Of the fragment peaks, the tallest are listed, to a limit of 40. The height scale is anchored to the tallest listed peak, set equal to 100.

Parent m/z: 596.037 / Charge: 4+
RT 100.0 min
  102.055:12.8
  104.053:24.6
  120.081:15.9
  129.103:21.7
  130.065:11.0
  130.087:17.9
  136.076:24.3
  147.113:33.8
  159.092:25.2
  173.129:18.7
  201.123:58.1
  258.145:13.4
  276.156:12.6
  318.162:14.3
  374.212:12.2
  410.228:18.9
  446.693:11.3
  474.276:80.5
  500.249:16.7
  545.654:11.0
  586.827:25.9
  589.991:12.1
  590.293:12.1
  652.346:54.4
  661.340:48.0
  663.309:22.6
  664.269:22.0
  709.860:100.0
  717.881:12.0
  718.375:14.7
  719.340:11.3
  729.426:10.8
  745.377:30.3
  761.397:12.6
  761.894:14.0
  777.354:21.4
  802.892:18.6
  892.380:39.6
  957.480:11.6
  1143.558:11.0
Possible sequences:
1) DIRDYNDADMARLLEQWEK | almost certain
Modified residues: none
Share of listed intensity explained: 63%
Backbone bonds with an ion: 11 of 18
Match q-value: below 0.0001
Measured neutral mass: 2380.119 Da
Order not fixed by the main ion series: D1-D4, A11-L14, Q16-W17
Ions assigned:
mz,ion
709.860,y11++
201.123,a2
652.346,y10++
892.380,b7
147.113,y1
745.377,y12++
586.827,y9++
159.092,Imm-W
104.053,Imm-M
136.076,Imm-Y
663.309,b5
129.103,y1-H2O
777.354,b6
802.892,y13++
130.087,y1-NH3
500.249,b4
258.145,y2-H2O
102.055,Imm-E
276.156,y2
590.293,y4
446.693,b7++
719.340,y5

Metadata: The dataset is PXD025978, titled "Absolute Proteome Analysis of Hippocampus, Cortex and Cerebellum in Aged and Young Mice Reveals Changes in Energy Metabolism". In terms of species, the sample is from Mus musculus. Recorded for this sample: strain: C57BL/10J; extract: SDS lysate, MED FASP LysC and trypsin digest. The proteins were cleaved with trypsin. Recorded with HCD fragmentation (instrument: Q Exactive HF).